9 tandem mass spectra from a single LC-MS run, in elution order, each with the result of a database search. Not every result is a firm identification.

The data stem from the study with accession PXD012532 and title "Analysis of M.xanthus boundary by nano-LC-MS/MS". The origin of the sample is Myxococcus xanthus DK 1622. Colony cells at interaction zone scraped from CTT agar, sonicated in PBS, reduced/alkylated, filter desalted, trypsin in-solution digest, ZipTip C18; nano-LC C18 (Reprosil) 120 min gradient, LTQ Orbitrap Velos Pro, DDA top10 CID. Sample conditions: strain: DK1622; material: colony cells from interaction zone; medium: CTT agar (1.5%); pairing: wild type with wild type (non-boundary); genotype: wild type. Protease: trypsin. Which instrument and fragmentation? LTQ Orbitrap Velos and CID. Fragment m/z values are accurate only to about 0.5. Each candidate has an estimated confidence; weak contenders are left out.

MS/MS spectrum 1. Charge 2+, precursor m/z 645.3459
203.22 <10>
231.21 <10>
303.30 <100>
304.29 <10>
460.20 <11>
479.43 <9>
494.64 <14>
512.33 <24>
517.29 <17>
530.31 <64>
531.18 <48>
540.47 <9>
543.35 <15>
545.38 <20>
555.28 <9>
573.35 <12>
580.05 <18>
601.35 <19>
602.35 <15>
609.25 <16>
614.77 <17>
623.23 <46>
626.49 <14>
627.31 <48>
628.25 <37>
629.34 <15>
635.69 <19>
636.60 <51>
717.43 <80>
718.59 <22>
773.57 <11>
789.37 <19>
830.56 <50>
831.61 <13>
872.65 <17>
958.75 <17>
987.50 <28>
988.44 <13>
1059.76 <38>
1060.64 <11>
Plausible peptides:
- MVTQLAEVDKR	very high
Modified residues: none
Matched intensity: 63%
Bond coverage: 8 of 10
From protein: Uncharacterized protein (MXAN_0572, Q1DET2)
Organism: Myxococcus xanthus
Peptide ends: one end was not made by the enzyme
Marked peaks: 303.30 (y2) | 717.43 (y6) | 530.31 (y9^2) | 636.60 (prec-H2O^2) | 830.56 (y7) | 1059.76 (y9) | 987.50 (b9) | 718.59 (y6 isotope) | 545.38 (a5) | 580.05 (y10^2) | 958.75 (y8) | 517.29 (y4) | 872.65 (b8) | 626.49 (b6-H2O) | 831.61 (y7 isotope) | 988.44 (b9 isotope) | 573.35 (b5) | 460.20 (b4) | 773.57 (b7) | 1060.64 (y9 isotope) | 203.22 (a2) | 231.21 (b2) | 555.28 (b5-H2O)

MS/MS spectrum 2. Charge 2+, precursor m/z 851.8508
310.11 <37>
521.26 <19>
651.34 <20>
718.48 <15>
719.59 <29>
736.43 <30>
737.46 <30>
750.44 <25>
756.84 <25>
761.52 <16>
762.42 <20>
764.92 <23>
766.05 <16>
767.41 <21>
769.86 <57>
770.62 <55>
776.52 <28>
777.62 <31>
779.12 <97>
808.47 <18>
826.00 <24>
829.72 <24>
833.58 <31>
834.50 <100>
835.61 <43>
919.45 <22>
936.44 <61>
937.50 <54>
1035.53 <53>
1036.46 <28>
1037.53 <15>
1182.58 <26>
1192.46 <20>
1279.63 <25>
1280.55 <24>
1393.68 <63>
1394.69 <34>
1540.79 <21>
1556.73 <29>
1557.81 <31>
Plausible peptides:
- FSDGNFVC(+57.02)HQSNYQ	very high
Modified residues: carbamidomethylation on C8
Matched intensity: 50%
Bond coverage: 8 of 13
From protein: Uncharacterized protein (MXAN_4860, Q1D2V4)
Organism: Myxococcus xanthus
Peptide ends: one end was not made by the enzyme
Marked peaks: 779.12 (b13^2) | 1393.68 (b12) | 936.44 (y7) | 1035.53 (y8) | 310.11 (y2) | 1394.69 (b12 isotope) | 1557.81 (b13 isotope) | 1556.73 (b13) | 776.52 (y6) | 1036.46 (y8 isotope) | 1182.58 (y9) | 1279.63 (b11) | 750.44 (b7-NH3) | 1280.55 (b11 isotope) | 919.45 (y7-NH3) | 767.41 (b7) | 651.34 (b6-NH3) | 1192.46 (b10) | 521.26 (b5)

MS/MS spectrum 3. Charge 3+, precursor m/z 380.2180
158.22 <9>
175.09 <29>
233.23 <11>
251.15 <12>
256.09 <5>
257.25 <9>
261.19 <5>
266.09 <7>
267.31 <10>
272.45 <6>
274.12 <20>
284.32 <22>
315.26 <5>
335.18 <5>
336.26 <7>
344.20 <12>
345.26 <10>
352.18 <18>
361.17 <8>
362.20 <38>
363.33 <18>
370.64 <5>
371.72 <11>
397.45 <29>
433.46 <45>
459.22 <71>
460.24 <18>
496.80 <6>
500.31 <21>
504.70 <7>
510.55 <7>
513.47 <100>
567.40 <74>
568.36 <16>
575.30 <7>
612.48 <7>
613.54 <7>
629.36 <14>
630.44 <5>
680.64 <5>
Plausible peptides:
- LC(+57.02)NALGILHK	very high
Modified residues: carbamidomethylation on C2
Matched intensity: 56%
Bond coverage: 7 of 9
From protein: Alkyl hydroperoxide reductase C (ahpC, Q1DC07)
Organism: Myxococcus xanthus
Peptide ends: one end was not made by the enzyme
Marked peaks: 513.47 (y9^2) | 567.40 (y5) | 459.22 (b4) | 433.46 (y8^2) | 284.32 (y5^2 or y2) | 274.12 (b2) | 460.24 (b4 isotope) | 568.36 (y5 isotope) | 629.36 (b6) | 371.72 (b7^2) | 496.80 (b9^2) | 315.26 (b6^2) | 630.44 (b6 isotope)

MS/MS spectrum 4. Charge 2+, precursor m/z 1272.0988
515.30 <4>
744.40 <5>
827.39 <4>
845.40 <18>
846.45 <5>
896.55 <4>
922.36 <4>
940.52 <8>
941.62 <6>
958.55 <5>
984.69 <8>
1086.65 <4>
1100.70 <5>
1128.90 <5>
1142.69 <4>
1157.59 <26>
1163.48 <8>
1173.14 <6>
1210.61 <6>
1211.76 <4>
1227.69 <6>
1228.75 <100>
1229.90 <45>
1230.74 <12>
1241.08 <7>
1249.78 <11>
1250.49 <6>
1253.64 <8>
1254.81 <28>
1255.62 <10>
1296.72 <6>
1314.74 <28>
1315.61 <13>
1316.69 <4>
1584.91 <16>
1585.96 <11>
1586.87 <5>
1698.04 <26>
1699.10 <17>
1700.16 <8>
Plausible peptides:
- TPSGGDTGGDLPSGDPFPTRPSVEAK isolated at M+1	low
Marked peaks: 1228.75 (y11) | 1229.90 (y11 isotope) | 1314.74 (b15) | 1698.04 (y16) | 845.40 (b10) | 1699.10 (y16 isotope) | 1584.91 (y15) | 1315.61 (b15 isotope) | 1585.96 (y15 isotope) | 940.52 (b11-H2O) | 984.69 (y9) | 941.62 (b11-H2O isotope) | 1296.72 (b15-H2O) | 1100.70 (y22^2) | 744.40 (y14^2) | 958.55 (b11) | 846.45 (b10 isotope) | 827.39 (b10-H2O) | 1142.69 (b13) | 515.30 (b6)

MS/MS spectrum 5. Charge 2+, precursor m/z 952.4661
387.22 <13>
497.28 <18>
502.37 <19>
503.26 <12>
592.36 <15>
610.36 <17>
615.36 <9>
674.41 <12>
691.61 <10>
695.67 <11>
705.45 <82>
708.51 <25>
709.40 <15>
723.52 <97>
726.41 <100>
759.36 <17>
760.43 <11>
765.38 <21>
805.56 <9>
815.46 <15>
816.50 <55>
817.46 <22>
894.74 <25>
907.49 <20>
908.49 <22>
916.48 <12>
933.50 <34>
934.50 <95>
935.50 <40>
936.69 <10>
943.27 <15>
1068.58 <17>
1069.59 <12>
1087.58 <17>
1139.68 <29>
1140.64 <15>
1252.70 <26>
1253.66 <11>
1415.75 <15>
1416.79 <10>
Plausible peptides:
- DASTLYIADHGPSGETLR isolated at M+1	very high
Modified residues: none
Matched intensity: 28%
Bond coverage: 8 of 17
From protein: Dehydrogenase, glucose/sorbosone family (MXAN_6745, Q1CXL1)
Organism: Myxococcus xanthus
Marked peaks: 816.50 (y8) | 1139.68 (y11) | 1252.70 (y12) | 708.51 (y13^2) | 894.74 (y17^2) | 759.36 (y7) | 1068.58 (y10) | 1087.58 (b10) | 1140.64 (y11 isotope) | 943.27 (prec-H2O^2) | 1415.75 (y13) | 815.46 (y15^2) | 1253.66 (y12 isotope) | 1416.79 (y13 isotope)

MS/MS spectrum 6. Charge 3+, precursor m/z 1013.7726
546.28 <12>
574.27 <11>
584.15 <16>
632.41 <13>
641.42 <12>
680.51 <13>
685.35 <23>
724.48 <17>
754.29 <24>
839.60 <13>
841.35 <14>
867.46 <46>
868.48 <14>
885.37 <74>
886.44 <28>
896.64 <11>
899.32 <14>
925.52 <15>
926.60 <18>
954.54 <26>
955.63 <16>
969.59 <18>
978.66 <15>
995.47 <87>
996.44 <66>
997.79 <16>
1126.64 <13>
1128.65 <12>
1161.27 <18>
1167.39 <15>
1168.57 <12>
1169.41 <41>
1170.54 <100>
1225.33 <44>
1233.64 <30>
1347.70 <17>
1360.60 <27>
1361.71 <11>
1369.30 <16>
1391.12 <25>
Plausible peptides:
- C(+57.02)VSNIQPAC(+57.02)DVGPTASPHGDLFC(+57.02)SSQGR and a sodium ion in place of a proton (+21.982 Da), position not fixed by the fragments	low
Marked peaks: 1169.41 (y22^2) | 1233.64 (y23^2) | 1360.60 (y12) | 954.54 (y8) | 685.35 (b6-NH3) | 955.63 (y8 isotope) | 1167.39 (b10) | 841.35 (y7) | 1126.64 (y10) | 632.41 (y11^2) | 546.28 (a5) | 1168.57 (b10 isotope) | 574.27 (b5) | 1361.71 (y12 isotope)

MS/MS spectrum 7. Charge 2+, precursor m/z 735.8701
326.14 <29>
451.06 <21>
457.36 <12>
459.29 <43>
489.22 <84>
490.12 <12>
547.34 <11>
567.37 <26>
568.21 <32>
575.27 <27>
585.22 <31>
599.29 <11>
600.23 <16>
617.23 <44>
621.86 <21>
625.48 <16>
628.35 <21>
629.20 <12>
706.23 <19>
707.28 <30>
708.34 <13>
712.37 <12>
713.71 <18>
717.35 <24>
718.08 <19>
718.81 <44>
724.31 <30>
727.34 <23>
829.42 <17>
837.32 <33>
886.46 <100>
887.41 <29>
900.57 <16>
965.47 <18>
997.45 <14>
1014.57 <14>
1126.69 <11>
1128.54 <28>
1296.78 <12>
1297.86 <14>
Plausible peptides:
- LDNNQGVLQYGLH	very high
Modified residues: none
Matched intensity: 56%
Bond coverage: 7 of 12
From protein: TIGR04551 family protein (MXAN_5931, Q1CZV5)
Organism: Myxococcus xanthus
Peptide ends: one end was not made by the enzyme
Marked peaks: 886.46 (y8) | 489.22 (y4) | 617.23 (y5) | 568.21 (b5-NH3) | 585.22 (b5) | 724.31 (b7-NH3) | 887.41 (y8 isotope) | 326.14 (y3 or b3-NH3) | 1128.54 (y10) | 567.37 (b5-H2O) | 621.86 (y11^2) | 965.47 (b9-NH3) | 829.42 (y7) | 600.23 (y5-NH3) | 1014.57 (y9) | 997.45 (y9-NH3) | 490.12 (y4 isotope) | 712.37 (y6-H2O) | 599.29 (y5-H2O)

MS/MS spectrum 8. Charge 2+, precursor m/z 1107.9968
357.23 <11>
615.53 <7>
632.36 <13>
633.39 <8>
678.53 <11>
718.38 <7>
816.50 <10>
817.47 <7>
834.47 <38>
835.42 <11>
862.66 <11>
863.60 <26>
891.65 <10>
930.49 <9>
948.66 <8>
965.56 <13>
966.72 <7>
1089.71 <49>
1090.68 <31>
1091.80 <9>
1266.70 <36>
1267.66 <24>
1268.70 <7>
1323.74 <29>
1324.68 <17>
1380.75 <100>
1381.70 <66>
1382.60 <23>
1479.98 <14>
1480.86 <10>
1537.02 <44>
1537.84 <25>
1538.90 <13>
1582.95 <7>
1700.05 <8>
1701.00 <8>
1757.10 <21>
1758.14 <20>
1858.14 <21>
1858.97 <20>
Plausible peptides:
- C(+57.02)PVTGYGVGGPGFMSDQTLDR isolated at M+1	low
- C(+57.02)PVTGYGVGGPGFMSDQ(+0.98)TLDR	very low
Either deamidation, or the instrument picked a heavier isotope.
Marked peaks under the best match: 1380.75 (y13) | 1381.70 (y13 isotope) | 1537.02 (y15) | 834.47 (y7 or b8) | 1266.70 (y11) | 1323.74 (y12) | 863.60 (a9) | 1537.84 (y15 isotope) | 1267.66 (y11 isotope) | 1757.10 (y17) | 1858.14 (y18) | 1858.97 (y18 isotope) | 1758.14 (y17 isotope) | 1324.68 (y12 isotope) | 1479.98 (y14) | 632.36 (y5) | 965.56 (y8) | 357.23 (b3) | 678.53 (b6) | 891.65 (b9) | 1480.86 (y14 isotope) | 816.50 (b8-H2O or y7-H2O) | 930.49 (b10-H2O) | 1700.05 (y16) | 1701.00 (y16 isotope) | 1582.95 (b16) | 966.72 (y8 isotope) | 718.38 (b7-NH3) | 615.53 (y5-NH3)

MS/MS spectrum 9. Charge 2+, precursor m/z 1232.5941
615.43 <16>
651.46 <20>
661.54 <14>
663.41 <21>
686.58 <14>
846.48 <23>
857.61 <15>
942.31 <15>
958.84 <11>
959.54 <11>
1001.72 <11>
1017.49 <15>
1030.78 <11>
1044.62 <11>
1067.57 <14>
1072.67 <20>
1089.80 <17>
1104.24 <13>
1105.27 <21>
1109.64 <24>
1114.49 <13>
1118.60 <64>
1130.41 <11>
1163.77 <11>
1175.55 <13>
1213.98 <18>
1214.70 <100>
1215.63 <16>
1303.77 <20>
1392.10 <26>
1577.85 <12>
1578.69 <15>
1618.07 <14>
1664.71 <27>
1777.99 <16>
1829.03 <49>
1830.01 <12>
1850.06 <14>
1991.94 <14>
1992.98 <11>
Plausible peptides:
- DIPVNFLSDADTTGGNSGSPTVNGK isolated at M+1	high
Modified residues: none
Matched intensity: 24%
Bond coverage: 9 of 24
From protein: Dipeptidyl-peptidase (MXAN_2498, Q1D9F6)
Organism: Myxococcus xanthus
Marked peaks: 1664.71 (y18) | 846.48 (y9) | 1072.67 (b10) | 615.43 (y6) | 1777.99 (y19) | 1017.49 (y11) | 686.58 (b6) | 1618.07 (b16) | 1175.55 (y13) | 1577.85 (y17) | 1001.72 (b9) | 1044.62 (a10)